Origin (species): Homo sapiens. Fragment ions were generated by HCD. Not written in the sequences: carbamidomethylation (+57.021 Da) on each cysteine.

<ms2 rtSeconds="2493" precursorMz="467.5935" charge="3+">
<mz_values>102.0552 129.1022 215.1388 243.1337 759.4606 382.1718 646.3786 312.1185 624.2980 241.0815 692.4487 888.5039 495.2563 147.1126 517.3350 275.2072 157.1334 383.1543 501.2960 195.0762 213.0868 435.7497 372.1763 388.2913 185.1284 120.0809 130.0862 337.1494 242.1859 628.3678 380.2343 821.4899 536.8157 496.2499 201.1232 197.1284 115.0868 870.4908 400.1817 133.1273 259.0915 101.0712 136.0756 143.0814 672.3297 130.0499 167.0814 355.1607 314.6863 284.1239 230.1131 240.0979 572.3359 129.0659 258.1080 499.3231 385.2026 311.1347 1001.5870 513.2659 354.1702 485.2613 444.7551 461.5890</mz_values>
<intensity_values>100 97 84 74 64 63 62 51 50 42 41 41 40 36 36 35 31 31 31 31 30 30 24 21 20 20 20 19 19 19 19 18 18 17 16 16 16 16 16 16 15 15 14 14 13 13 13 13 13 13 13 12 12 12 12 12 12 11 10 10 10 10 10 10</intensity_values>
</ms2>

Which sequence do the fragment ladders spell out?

The precursor ion (m/z 467.5935, charge 3+) has a neutral mass of 1399.759 Da.

y-ion ladder, read starting at the C-terminus, from H2O plus a proton (19.018):
y1 147.1126: +128.0948 = K
y2 275.2072: +128.0946 = K
y3 388.2913: +113.0841 = L/I
y4 517.3350: +129.0437 = E
y5 646.3786: +129.0436 = E
y6 759.4606: +113.0820 = L/I
y7 888.5039: +129.0433 = E
y8 1001.5870: +113.0831 = L/I
MH+ - last y ion: 399.18 = a stretch that the mass alone does not identify

b ladder, read from the N-terminal end, beginning with a proton (1.007):
b2 258.1080: +257.1007 = a gap that fits A + W, or C(+57.02) + P, or E + Q (order open)
b4 400.1817: +142.0737 = tentatively A + A
b5 513.2659: +113.0842 = L/I

Partial sequence: [257.1007][142.0737]LELEELKK. L = Leu or Ile.

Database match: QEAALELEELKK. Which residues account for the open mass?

QE accounts for the 257.1007 gap (calc. 257.101).
AA accounts for the 142.0737 gap (calc. 142.074).
Its calculated mass is 1399.756 Da, and the precursor gives 1399.759.

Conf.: secure, 99%
Fragment matches: a1 = 101.07 | immonium E = 102.06 | int AA-CO = 115.09 | y1-H2O = 129.10 | y1-NH3 = 130.09 | int AA = 143.08 | y1 = 147.11 | int AL-CO = 157.13 | int AL = 185.13 | int LE-CO = 215.14 | a2 = 230.11 | b2-H2O = 240.10 | b2-NH3 = 241.08 | int LK = 242.19 | int LE = 243.13 | b2 = 258.11 | int EE = 259.09 | y2 = 275.21 | b3-H2O = 311.13 | b3-NH3 = 312.12 | y5-H2O^2+ = 314.69 | int ELE = 372.18 | y6^2+ = 380.23 | b4-H2O = 382.17 | b4-NH3 = 383.15 | y3 = 388.29 | b4 = 400.18 | y7-H2O^2+ = 435.75 | y7^2+ = 444.76 | prec-H2O^3+ = 461.59 | int LELE = 485.26 | b5-H2O = 495.26 | y4-H2O = 499.32 | y8^2+ = 501.30 | b5 = 513.27 | y4 = 517.34 | y9^2+ = 536.82 | y10^2+ = 572.34 | b6-H2O = 624.30 | y5-H2O = 628.37 | y5 = 646.38 | y6 = 759.46 | y7-H2O = 870.49 | y7 = 888.50 | y8 = 1001.59